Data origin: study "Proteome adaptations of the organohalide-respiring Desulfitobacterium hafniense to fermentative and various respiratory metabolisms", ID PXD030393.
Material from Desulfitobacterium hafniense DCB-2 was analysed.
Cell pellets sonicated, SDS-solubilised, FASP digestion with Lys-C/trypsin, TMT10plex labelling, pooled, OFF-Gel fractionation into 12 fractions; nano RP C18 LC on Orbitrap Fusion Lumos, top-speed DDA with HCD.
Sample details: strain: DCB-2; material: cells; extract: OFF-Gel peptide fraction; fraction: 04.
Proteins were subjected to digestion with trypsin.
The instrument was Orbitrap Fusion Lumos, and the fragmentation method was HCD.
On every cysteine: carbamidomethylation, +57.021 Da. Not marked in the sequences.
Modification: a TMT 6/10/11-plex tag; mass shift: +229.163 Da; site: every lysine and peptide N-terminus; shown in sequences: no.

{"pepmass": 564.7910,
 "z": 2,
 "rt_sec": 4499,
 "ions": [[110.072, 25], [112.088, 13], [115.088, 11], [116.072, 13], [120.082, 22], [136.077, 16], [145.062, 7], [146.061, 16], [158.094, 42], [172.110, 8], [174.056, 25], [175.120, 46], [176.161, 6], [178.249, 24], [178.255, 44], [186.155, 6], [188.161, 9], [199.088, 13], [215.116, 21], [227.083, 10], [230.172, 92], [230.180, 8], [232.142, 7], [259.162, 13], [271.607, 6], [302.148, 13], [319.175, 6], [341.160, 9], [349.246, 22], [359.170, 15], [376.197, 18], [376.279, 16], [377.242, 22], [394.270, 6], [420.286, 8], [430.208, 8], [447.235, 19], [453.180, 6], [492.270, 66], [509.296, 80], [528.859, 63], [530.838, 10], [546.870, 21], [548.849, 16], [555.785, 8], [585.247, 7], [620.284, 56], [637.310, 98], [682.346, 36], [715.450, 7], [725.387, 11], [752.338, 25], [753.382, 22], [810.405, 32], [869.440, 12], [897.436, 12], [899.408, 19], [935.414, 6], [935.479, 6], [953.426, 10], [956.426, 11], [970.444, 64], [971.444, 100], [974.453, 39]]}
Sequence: FDW(+3.99)AGSGR (confidence 0.90)
PTMs: oxidation to kynurenine on W3
Chemical formula: C47[13C]4H74N13[15N]O15
Matched intensity: 50%
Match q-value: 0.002
Source protein: O-acetylhomoserine/O-acetylserine sulfhydrylase (Dhaf_1146, B8G0Z0)
Protein positions: 228-235
Species: Desulfitobacterium hafniense
Fragment assignments: 112.088 is imm(R-NH3), 120.082 is imm(F), 145.062 is internal GS, 158.094 is y(1)-NH3, 175.120 is y(1), 215.116 is y(2)-NH3, 230.172 is intact tag, 232.142 is y(2), 302.148 is y(3)-NH3, 319.175 is y(3), 349.246 is a(1), 359.170 is y(4)-NH3, 376.197 is y(4), 377.242 is b(1), 430.208 is y(5)-NH3, 447.235 is y(5), 492.270 is b(2), 555.785 is parent-H2O^2+, 620.284 is y(6)-NH3, 637.310 is y(6), 682.346 is b(3), 725.387 is a(4), 752.338 is y(7), 753.382 is b(4), 810.405 is b(5), 869.440 is a(6), 897.436 is b(6)